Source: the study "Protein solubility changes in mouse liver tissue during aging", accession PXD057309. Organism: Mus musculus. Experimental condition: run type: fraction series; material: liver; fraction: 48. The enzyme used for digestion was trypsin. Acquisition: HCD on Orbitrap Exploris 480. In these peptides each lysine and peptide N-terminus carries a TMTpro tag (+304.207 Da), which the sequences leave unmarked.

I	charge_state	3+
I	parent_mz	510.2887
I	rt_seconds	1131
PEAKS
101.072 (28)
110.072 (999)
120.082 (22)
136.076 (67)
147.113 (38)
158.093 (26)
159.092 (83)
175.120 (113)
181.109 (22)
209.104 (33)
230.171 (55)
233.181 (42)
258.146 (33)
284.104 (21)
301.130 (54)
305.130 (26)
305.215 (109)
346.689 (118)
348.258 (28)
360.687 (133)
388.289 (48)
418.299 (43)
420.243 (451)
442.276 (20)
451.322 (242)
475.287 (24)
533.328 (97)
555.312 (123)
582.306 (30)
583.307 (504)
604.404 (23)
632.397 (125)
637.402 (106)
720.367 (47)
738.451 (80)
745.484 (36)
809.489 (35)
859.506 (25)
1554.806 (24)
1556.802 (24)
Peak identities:
- 110.072: H immonium
- 136.076: Y immonium
- 159.092: W immonium
- 181.109: internal HA-CO
- 209.104: internal HA
- 301.130: internal YH
- 305.215: tag ion
- 360.687: b3++
- 420.243: b1
- 451.322: y1
- 555.312: y6++
- 583.307: b2
- 637.402: y2
- 720.367: b3
- 738.451: y3
- 809.489: y4
Peptide: DYHATWK
Confidence in the match: near certain
Modified residues: only the fixed ones | Chemical formula: C59[13C]14H107N13[15N]4O18 | Calculated monoisotopic mass: 1527.8331 Da | Mass error: +7.3 ppm | Cleavages seen: 6 of 6 | Source protein: Rho GTPase-activating protein 5 (Arhgap5, P97393) | Observed mass: 1527.844 Da | Residues the ladder does not order: none